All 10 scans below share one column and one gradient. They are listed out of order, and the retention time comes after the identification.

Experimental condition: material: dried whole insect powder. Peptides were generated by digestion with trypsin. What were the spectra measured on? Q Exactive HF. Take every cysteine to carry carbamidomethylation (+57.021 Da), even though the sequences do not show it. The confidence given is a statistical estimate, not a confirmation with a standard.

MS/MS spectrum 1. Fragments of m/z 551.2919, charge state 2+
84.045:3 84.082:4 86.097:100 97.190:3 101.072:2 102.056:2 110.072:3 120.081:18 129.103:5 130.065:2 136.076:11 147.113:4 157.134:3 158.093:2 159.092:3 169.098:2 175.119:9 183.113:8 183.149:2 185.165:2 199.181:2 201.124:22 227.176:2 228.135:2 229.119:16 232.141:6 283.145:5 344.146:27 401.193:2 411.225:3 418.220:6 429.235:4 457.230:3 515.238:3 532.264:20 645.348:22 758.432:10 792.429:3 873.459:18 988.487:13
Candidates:
1. LDDILNWGR (highly likely)
Annotation:
84.045 3 none
84.082 4 none
86.097 100 L/I immonium
97.190 3 none
101.072 2 none
102.056 2 none
110.072 3 none
120.081 18 none
129.103 5 none
130.065 2 none
136.076 11 none
147.113 4 none
157.134 3 none
158.093 2 y1-NH3
159.092 3 W immonium
169.098 2 none
175.119 9 y1
183.113 8 none
183.149 2 none
185.165 2 none
199.181 2 int(IL-CO)
201.124 22 a2
227.176 2 int(IL)
228.135 2 int(LN)
229.119 16 b2
232.141 6 y2
283.145 5 none
344.146 27 b3
401.193 2 y3-NH3
411.225 3 none
418.220 6 y3
429.235 4 a4
457.230 3 b4
515.238 3 y4-NH3
532.264 20 y4
645.348 22 y5
758.432 10 y6
792.429 3 none
873.459 18 y7
988.487 13 y8
Elution time: 41.2 minutes

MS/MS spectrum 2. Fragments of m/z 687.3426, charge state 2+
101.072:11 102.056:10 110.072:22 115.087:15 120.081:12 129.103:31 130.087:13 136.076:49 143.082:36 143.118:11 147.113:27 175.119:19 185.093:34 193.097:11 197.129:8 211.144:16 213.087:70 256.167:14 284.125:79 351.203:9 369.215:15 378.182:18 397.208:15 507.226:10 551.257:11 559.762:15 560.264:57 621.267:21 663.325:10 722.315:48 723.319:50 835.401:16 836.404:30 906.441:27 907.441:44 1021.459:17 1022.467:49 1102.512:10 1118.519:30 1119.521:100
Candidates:
1. AAIPDALTNECAK (almost certain)
Annotation:
101.072 11 none
102.056 10 E immonium
110.072 22 none
115.087 15 a2
120.081 12 none
129.103 31 y1-H2O
130.087 13 y1-NH3
136.076 49 none
143.082 36 b2
143.118 11 none
147.113 27 y1
175.119 19 none
185.093 34 none
193.097 11 none
197.129 8 none
211.144 16 none
213.087 70 none
256.167 14 b3
284.125 79 int(PDA)
351.203 9 none
369.215 15 none
378.182 18 y3
397.208 15 int(AIPD)
507.226 10 y4
551.257 11 none
559.762 15 y10^2+
560.264 57 none
621.267 21 y5
663.325 10 none
722.315 48 y6
723.319 50 none
835.401 16 y7
836.404 30 none
906.441 27 y8
907.441 44 none
1021.459 17 y9
1022.467 49 none
1102.512 10 none
1118.519 30 y10
1119.521 100 none
Elution time: 27.5 minutes

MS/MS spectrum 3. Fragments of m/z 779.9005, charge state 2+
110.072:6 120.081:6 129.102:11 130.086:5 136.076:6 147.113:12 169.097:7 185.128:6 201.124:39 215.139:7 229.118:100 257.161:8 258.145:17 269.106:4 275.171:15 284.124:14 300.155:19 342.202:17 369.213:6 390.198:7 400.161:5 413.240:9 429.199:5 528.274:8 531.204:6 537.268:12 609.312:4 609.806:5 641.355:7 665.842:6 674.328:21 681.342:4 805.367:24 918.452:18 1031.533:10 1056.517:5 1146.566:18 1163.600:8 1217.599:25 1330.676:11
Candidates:
1. VEIADLIMHFDQK (almost certain)
Annotation:
110.072 6 H immonium
120.081 6 F immonium
129.102 11 y1-H2O
130.086 5 y1-NH3
136.076 6 none
147.113 12 y1
169.097 7 none
185.128 6 int(IA)
201.124 39 a2
215.139 7 none
229.118 100 b2
257.161 8 y2-H2O
258.145 17 y2-NH3
269.106 4 int(MH)
275.171 15 y2
284.124 14 none
300.155 19 int(IAD)
342.202 17 b3
369.213 6 none
390.198 7 y3
400.161 5 int(HFD)
413.240 9 b4
429.199 5 int(EIAD)
528.274 8 none
531.204 6 int(MHFD)
537.268 12 y4
609.312 4 none
609.806 5 none
641.355 7 b6
665.842 6 y11^2+
674.328 21 y5
681.342 4 none
805.367 24 y6
918.452 18 y7
1031.533 10 y8
1056.517 5 none
1146.566 18 y9
1163.600 8 none
1217.599 25 y10
1330.676 11 y11
Elution time: 11.6 minutes

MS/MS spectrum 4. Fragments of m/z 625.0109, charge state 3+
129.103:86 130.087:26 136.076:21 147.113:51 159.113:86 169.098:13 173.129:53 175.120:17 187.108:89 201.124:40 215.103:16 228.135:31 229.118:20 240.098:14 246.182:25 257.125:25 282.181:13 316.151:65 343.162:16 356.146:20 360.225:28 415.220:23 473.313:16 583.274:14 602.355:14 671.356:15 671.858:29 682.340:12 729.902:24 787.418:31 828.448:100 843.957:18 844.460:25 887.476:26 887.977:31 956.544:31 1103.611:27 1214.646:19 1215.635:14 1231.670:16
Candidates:
1. VSLDVQQFKPEEINVK (almost certain)
Annotation:
129.103 86 y1-H2O
130.087 26 y1-NH3
136.076 21 none
147.113 51 y1
159.113 86 a2
169.098 13 b2-H2O
173.129 53 int(SL-CO)
175.120 17 none
187.108 89 b2
201.124 40 int(SL)
215.103 16 int(DV)
228.135 31 int(VQ)
229.118 20 int(LD)
240.098 14 none
246.182 25 y2
257.125 25 int(QQ)
282.181 13 b3-H2O
316.151 65 int(SLD)
343.162 16 int(DVQ)
356.146 20 int(PEE)
360.225 28 y3
415.220 23 b4
473.313 16 y4
583.274 14 int(PEEIN)
602.355 14 y5
671.356 15 none
671.858 29 y11-NH3^2+
682.340 12 int(PEEINV)
729.902 24 y12^2+
787.418 31 y13^2+
828.448 100 y7
843.957 18 y14^2+
844.460 25 y14^2+ 13C
887.476 26 y15^2+
887.977 31 y15^2+ 13C
956.544 31 y8
1103.611 27 y9
1214.646 19 y10-NH3
1215.635 14 none
1231.670 16 y10
Elution time: 36.5 minutes

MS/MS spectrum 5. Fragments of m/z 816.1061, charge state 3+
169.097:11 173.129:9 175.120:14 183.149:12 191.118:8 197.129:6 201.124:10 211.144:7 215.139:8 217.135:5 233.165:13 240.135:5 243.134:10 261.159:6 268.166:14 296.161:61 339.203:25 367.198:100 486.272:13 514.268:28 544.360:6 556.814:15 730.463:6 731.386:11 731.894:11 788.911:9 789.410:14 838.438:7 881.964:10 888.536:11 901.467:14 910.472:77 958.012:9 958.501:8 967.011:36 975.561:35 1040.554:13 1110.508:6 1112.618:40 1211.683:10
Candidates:
1. [Gln->pyro-Glu]-QLAAFIGSVDSYVHSSASVKLQR (almost certain)
Annotation:
169.097 11 none
173.129 9 none
175.120 14 y1
183.149 12 none
191.118 8 none
197.129 6 a2
201.124 10 none
211.144 7 none
215.139 8 none
217.135 5 none
233.165 13 int(FI-CO)
240.135 5 none
243.134 10 none
261.159 6 int(FI)
268.166 14 a3
296.161 61 b3
339.203 25 a4
367.198 100 b4
486.272 13 a5
514.268 28 b5
544.360 6 y4
556.814 15 y10^2+
730.463 6 y6
731.386 11 y13^2+
731.894 11 y13^2+ 13C
788.911 9 y14^2+
789.410 14 y14^2+ 13C
838.438 7 y15^2+
881.964 10 y16^2+
888.536 11 y8
901.467 14 y17-H2O^2+
910.472 77 y17^2+
958.012 9 y18-H2O^2+
958.501 8 y18-NH3^2+
967.011 36 y18^2+
975.561 35 y9
1040.554 13 y19^2+
1110.508 6 none
1112.618 40 y10
1211.683 10 y11
Elution time: 53.5 minutes

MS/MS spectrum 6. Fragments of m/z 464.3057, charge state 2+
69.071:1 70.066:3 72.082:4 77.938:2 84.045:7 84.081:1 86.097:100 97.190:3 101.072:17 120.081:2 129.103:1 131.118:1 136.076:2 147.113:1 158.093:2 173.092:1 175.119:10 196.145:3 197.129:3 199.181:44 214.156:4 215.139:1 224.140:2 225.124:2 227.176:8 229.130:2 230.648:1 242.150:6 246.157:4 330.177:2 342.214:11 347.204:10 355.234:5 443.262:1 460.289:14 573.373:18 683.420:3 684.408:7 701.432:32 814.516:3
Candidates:
1. ILQLKQGK (almost certain)
Annotation:
69.071 1 none
70.066 3 none
72.082 4 none
77.938 2 none
84.045 7 Q-NH3 immonium
84.081 1 K-NH3 immonium
86.097 100 L/I immonium
97.190 3 none
101.072 17 Q immonium
120.081 2 none
129.103 1 y1-H2O
131.118 1 none
136.076 2 none
147.113 1 y1
158.093 2 none
173.092 1 none
175.119 10 none
196.145 3 none
197.129 3 none
199.181 44 a2
214.156 4 int(LQ-CO)
215.139 1 none
224.140 2 none
225.124 2 none
227.176 8 b2
229.130 2 none
230.648 1 y4^2+
242.150 6 int(LQ)
246.157 4 none
330.177 2 none
342.214 11 none
347.204 10 none
355.234 5 b3
443.262 1 y4-NH3
460.289 14 y4
573.373 18 y5
683.420 3 none
684.408 7 y6-NH3
701.432 32 y6
814.516 3 y7
Elution time: 34.0 minutes

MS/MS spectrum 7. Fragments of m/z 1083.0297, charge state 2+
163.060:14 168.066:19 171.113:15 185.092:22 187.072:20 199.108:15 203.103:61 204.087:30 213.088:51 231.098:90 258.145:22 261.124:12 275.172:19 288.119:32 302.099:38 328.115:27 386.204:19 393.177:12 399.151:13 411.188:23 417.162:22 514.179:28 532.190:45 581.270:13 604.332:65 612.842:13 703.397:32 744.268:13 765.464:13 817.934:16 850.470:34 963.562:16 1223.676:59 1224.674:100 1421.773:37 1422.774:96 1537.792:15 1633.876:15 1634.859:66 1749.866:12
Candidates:
1. TEGEDPDPTPYLFVSLEQK (almost certain)
Annotation:
163.060 14 none
168.066 19 none
171.113 15 int(PT-CO)
185.092 22 none
187.072 20 int(EG)
199.108 15 int(PT)
203.103 61 a2
204.087 30 none
213.088 51 b2-H2O
231.098 90 b2
258.145 22 y2-NH3
261.124 12 int(PY)
275.172 19 y2
288.119 32 b3
302.099 38 int(GED)
328.115 27 int(DPD)
386.204 19 y3-H2O
393.177 12 none
399.151 13 b4-H2O
411.188 23 int(PDPT)
417.162 22 b4
514.179 28 b5-H2O
532.190 45 b5
581.270 13 none
604.332 65 y5
612.842 13 none
703.397 32 y6
744.268 13 b7
765.464 13 none
817.934 16 none
850.470 34 y7
963.562 16 y8
1223.676 59 y10
1224.674 100 none
1421.773 37 y12
1422.774 96 none
1537.792 15 none
1633.876 15 none
1634.859 66 none
1749.866 12 none
Elution time: 48.5 minutes

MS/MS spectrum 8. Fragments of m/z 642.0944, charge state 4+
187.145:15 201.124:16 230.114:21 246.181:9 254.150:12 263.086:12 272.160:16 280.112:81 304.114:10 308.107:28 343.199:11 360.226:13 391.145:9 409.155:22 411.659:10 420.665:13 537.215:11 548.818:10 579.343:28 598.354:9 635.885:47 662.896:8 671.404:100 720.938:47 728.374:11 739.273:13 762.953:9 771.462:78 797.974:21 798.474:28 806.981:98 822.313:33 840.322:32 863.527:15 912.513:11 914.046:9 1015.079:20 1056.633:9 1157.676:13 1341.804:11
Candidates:
1. CFTQSDTIATVALTAKRGGQVNVK (almost certain)
Annotation:
187.145 15 none
201.124 16 int(TV)
230.114 21 int(TQ)
246.181 9 y2
254.150 12 int(ATV-H2O)
263.086 12 none
272.160 16 int(ATV)
280.112 81 a2
304.114 10 int(SDT)
308.107 28 b2
343.199 11 y3-NH3
360.226 13 y3
391.145 9 b3-H2O
409.155 22 b3
411.659 10 none
420.665 13 none
537.215 11 b4
548.818 10 none
579.343 28 y11^2+
598.354 9 none
635.885 47 y12^2+
662.896 8 y13-NH3^2+
671.404 100 y13^2+
720.938 47 y14^2+
728.374 11 none
739.273 13 b6
762.953 9 y15-NH3^2+
771.462 78 y15^2+
797.974 21 y16-H2O^2+
798.474 28 y16-NH3^2+
806.981 98 y16^2+
822.313 33 b7-H2O
840.322 32 b7
863.527 15 y17^2+
912.513 11 none
914.046 9 y18^2+
1015.079 20 y20^2+
1056.633 9 y10
1157.676 13 y11
1341.804 11 y13
Elution time: 31.8 minutes

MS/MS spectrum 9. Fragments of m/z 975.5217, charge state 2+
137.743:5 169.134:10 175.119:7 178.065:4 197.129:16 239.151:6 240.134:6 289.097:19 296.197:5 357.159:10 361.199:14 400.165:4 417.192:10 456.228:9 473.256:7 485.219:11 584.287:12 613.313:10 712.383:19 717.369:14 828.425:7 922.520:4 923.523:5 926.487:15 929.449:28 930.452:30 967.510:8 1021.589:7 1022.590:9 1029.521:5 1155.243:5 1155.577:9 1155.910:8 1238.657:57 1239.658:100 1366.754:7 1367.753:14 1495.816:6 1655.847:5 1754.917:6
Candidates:
1. VPVCQKPLVPDQVEWR (almost certain)
Annotation:
137.743 5 none
169.134 10 a2
175.119 7 y1
178.065 4 none
197.129 16 b2
239.151 6 none
240.134 6 none
289.097 19 none
296.197 5 b3
357.159 10 int(PVC)
361.199 14 y2
400.165 4 none
417.192 10 int(CQK)
456.228 9 b4
473.256 7 none
485.219 11 int(PVCQ)
584.287 12 b5
613.313 10 int(PVCQK)
712.383 19 b6
717.369 14 y5
828.425 7 none
922.520 4 b8
923.523 5 b8 13C
926.487 15 none
929.449 28 y7
930.452 30 y7 13C
967.510 8 none
1021.589 7 b9
1022.590 9 none
1029.521 5 none
1155.243 5 none
1155.577 9 none
1155.910 8 none
1238.657 57 y10
1239.658 100 none
1366.754 7 y11
1367.753 14 none
1495.816 6 none
1655.847 5 none
1754.917 6 none
Elution time: 33.3 minutes

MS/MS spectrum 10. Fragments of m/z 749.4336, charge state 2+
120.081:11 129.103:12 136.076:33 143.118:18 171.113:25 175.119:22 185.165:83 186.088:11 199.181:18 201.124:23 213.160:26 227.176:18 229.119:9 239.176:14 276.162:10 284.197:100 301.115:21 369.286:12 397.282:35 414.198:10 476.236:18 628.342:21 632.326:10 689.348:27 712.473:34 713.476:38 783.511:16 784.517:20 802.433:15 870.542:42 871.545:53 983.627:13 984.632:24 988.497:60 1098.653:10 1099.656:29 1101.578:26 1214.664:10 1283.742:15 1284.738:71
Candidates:
1. GIILIGEIGGVAEEK (almost certain)
Annotation:
120.081 11 none
129.103 12 y1-H2O
136.076 33 none
143.118 18 a2
171.113 25 b2
175.119 22 none
185.165 83 none
186.088 11 none
199.181 18 none
201.124 23 none
213.160 26 none
227.176 18 none
229.119 9 none
239.176 14 none
276.162 10 none
284.197 100 b3
301.115 21 none
369.286 12 a4
397.282 35 b4
414.198 10 none
476.236 18 y4
628.342 21 none
632.326 10 y6
689.348 27 y7
712.473 34 none
713.476 38 none
783.511 16 none
784.517 20 none
802.433 15 y8
870.542 42 none
871.545 53 none
983.627 13 none
984.632 24 none
988.497 60 y10
1098.653 10 none
1099.656 29 none
1101.578 26 y11
1214.664 10 y12
1283.742 15 none
1284.738 71 none
Elution time: 45.6 minutes